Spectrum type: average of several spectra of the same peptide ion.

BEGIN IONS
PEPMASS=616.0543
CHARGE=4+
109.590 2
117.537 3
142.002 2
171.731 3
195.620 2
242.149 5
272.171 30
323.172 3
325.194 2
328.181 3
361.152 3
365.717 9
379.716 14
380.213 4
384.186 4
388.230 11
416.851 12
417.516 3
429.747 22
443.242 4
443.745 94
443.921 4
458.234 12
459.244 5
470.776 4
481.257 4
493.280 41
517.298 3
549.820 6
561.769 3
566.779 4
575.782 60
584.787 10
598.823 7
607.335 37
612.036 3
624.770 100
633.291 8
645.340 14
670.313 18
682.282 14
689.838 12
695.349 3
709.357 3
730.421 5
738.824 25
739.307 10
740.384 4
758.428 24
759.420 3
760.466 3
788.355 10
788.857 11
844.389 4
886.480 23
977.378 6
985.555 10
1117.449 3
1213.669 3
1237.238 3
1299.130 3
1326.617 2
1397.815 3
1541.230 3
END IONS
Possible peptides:
* (itraq4)-RSEGALQVLDPGSRT(ph)PDGEPR | likely, 70%
* (itraq4)-RSEGALQVLDPGS(ph)RTPDGEPR | long shot, 30%
Too few site-determining ions to place the modification firmly.
Fragment matches, assuming the first: y11^2 (624.77); b7^2 (443.75); y11-98^2 (575.78); b8^2 (493.28); b10^2 (607.34); y2 (272.17); y13^2 (738.82); b6 (758.43); b7 (886.48); y6 (670.31); b6^2 (379.72); b5 (645.34); y12^2 (682.28); y11^3 (416.85); y4 (458.23); y13-98^2 (689.84); y14^2 iso1 (788.86); b8 (985.56); y14^2 (788.36); y12-98^2 (633.29); b10-17^2 (598.82); b9^2 (549.82); a6 (730.42); int(LQ) (242.15); y4 iso1 (459.24); b6^2 iso1 (380.21); y3-17 (384.19); b5^2 (323.17); b6 iso1 (759.42); b10 (1213.67); int(VLD) (328.18)

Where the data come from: The material is from Mus musculus. The fragmentation method was HCD.